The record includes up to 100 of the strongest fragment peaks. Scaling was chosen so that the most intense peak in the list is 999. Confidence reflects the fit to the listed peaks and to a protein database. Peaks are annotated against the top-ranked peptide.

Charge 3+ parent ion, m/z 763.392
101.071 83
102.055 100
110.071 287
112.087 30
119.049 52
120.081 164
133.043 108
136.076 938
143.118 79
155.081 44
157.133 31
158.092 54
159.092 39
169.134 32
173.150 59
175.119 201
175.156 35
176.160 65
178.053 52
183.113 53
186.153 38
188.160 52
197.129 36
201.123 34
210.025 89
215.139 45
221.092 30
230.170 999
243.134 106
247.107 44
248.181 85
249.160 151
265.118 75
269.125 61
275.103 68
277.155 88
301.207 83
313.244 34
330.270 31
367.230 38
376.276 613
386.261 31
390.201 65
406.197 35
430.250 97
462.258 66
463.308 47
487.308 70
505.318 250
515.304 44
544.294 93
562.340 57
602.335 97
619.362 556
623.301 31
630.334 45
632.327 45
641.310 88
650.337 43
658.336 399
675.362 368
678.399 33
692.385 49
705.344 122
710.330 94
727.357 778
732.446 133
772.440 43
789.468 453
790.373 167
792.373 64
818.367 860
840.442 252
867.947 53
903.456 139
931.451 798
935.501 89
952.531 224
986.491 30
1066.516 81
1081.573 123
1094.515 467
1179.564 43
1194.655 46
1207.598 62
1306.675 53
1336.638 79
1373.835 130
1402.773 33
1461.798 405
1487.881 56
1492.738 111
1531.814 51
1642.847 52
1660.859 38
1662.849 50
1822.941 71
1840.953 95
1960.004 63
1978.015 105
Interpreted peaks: 376.276 [y1 +K[TMT6plex]], 505.318 [y2 +E], 619.362 [y3 +N], 732.446 [y4 +I], 789.468 [y5 +G], 952.531 [y6 +Y], 1081.573 [y7 +E], 1194.655 [y8 +I], 301.207 [b1 +[TMT6plex]-A], 430.250 [b2 +E], 544.294 [b3 +N], 658.336 [b4 +N], 818.367 [b5 +C[Carbamidomethyl]], 931.451 [b6 +L], 1094.515 [b7 +Y], 1207.598 [b8 +I], 1336.638 [b9 +E], 487.308 [y2-H2O], 602.335 [y3-NH3], 772.440 [y5-NH3], 935.501 [y6-NH3], 641.310 [b4-NH3], 790.373 [a5], 903.456 [a6], 1066.516 [a7], 215.139 [IE-CO internal], 221.092 [YG internal], 243.134 [IE internal], 249.160 [LY-CO internal], 277.155 [LY internal], 406.197 [YIE internal], 102.055 [E immonium], 133.043 [C(cam) immonium], 136.076 [Y immonium], 230.170 [cleaved tag]
Likeliest peptide: [TMT6plex]-AENNC[Carbamidomethyl]LYIEYGINEK[TMT6plex] [99%]
Calculated monoisotopic mass: 2287.1560 Da
Intensity explained: 60%
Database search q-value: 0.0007
From protein: Sterile alpha motif domain-containing protein 9 (SAMD9, Q5K651)
Location: 1534-1548
Protein's organism: Homo sapiens
Neutral mass: 2287.154 Da
Order not fixed by the main ion series: none

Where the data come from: Taxonomy: Homo sapiens. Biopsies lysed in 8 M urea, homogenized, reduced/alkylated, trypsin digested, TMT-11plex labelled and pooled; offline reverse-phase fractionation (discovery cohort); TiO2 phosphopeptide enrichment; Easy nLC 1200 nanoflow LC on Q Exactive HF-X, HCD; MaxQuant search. Sample details: material: esophageal biopsy; multiplexed: Barrett's esophagus, paired adjacent normal and non-Barrett's control biopsies. The protein sample was treated with trypsin for digestion. Run on Q Exactive HF-X. Charge deconvolution was applied to those fragments whose charge was readable.